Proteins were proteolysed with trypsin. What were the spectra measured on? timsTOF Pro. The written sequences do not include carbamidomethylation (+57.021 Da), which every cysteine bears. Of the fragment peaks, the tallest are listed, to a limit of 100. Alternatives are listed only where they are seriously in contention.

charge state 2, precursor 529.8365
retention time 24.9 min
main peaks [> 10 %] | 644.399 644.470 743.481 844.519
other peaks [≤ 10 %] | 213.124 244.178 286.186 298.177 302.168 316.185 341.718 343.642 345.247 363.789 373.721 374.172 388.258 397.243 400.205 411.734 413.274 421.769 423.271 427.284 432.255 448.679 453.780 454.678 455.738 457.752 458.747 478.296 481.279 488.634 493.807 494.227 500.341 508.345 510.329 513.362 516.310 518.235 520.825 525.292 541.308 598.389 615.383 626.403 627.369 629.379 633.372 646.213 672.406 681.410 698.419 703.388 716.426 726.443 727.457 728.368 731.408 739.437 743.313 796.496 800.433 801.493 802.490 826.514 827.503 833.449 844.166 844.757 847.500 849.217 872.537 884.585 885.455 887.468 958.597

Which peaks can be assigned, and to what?
432.255 [y_3], 644.399 [y_5], 743.481 [y_6], 844.519 [y_7], 316.185 [b_3], 286.186 [y_2-NH3], 626.403 [y_5-H2O], 726.443 [y_6-NH3], 826.514 [y_7-H2O], 827.503 [y_7-NH3], 298.177 [b_3-H2O], 397.243 [b_4-H2O], 510.329 [b_5-H2O], 520.825 [p-H2O++], 413.274 [int. TVLV]

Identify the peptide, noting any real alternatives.
* TITVLVERK (0.90)

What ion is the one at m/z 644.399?
The m/z 644.399 peak is y_5, meaning the last 5 residues (LVERK), charge 1+.

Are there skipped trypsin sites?
1: after R8.

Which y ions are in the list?
y3, y5, y6 and y7.